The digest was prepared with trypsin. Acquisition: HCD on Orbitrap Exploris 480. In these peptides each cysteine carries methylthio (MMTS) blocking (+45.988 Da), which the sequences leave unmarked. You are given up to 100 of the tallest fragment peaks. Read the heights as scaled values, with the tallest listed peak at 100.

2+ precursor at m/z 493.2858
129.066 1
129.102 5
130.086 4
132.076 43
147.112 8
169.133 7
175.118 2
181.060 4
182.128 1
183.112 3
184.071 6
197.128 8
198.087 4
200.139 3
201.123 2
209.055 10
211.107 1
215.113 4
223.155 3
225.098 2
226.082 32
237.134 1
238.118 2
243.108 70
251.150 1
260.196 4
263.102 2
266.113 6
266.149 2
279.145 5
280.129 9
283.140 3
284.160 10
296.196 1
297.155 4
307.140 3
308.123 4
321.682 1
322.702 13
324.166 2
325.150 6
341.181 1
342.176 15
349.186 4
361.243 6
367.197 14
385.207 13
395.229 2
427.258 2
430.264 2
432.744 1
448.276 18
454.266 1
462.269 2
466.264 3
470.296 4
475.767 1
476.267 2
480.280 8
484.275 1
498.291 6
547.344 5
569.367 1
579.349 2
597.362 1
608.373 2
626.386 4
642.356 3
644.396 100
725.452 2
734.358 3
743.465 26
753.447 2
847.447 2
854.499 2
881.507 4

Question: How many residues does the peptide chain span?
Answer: Length: 9 residues.

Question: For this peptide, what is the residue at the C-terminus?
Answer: K (lysine).

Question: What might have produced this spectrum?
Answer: NQVPVSTIK, probability 0.99

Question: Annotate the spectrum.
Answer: y1-H2O at 129.102, y1-NH3 at 130.086, y1 at 147.112, int(VP-CO) at 169.133, int(VP) at 197.128, a2 at 215.113, b2-H2O at 225.098, b2-NH3 at 226.082, b2 at 243.108, y2 at 260.196, int(PVS-H2O) at 266.149, int(PVS) at 284.160, int(VPV) at 296.196, y6^2+ at 322.702, b3-H2O at 324.166, b3-NH3 at 325.150, b3 at 342.176, y3 at 361.243, int(PVST) at 385.207, y8-H2O^2+ at 427.258, y4-H2O at 430.264, y4 at 448.276, int(PVSTI) at 498.291, y5 at 547.344, y6-H2O at 626.386, y6 at 644.396, y7-H2O at 725.452, y7 at 743.465, y8-NH3 at 854.499